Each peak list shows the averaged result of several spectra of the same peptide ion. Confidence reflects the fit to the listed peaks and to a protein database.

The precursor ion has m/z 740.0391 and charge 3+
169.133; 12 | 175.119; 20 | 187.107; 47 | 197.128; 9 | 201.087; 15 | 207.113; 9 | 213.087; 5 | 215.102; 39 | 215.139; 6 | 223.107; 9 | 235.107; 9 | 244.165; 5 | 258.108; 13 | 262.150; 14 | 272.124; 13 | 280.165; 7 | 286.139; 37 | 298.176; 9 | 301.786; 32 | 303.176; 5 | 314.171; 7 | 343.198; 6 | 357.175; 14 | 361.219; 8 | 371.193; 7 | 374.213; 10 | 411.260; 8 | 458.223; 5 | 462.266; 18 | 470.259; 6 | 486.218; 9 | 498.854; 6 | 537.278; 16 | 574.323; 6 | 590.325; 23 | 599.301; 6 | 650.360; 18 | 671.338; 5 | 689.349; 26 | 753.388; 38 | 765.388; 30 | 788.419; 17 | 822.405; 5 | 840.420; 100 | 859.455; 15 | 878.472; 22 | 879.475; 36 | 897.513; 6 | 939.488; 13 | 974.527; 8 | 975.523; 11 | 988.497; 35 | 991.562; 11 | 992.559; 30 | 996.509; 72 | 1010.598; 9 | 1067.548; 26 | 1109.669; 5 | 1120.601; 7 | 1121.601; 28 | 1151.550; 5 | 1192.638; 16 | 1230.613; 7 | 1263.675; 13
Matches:
  PVTLYDVAEYAGVSYQTVSR	0.99
Modifications: none
Chemical formula: C100H152N24O33
Explained intensity: 64%
Bonds covered: 18 of 19
Source protein: Lactose operon repressor (lacI, P03023)
Position in protein: 3-22
Taxon: Escherichia coli
Stretches of unproven order: P1-V2
Annotation: 169.133 is a2, 175.119 is y1, 187.107 is int(VS), 197.128 is b2, 201.087 is int(AE), 207.113 is int(YA-28), 215.102 is int(DV), 215.139 is int(TL), 235.107 is int(YA), 262.150 is y2, 280.165 is b3-18, 286.139 is int(DVA), 298.176 is b3, 361.219 is y3, 411.260 is b4, 462.266 is y4, 574.323 is b5, 590.325 is y5, 671.338 is b6-18, 689.349 is b6, 753.388 is y6, 765.388 is y14^2, 788.419 is b7, 822.405 is y7-18, 840.420 is y7, 859.455 is b8, 939.488 is y8, 988.497 is b9, 996.509 is y9, 1067.548 is y10, 1151.550 is b10, 1230.613 is y11

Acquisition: Taxon: Escherichia coli. Ions fragmented via HCD.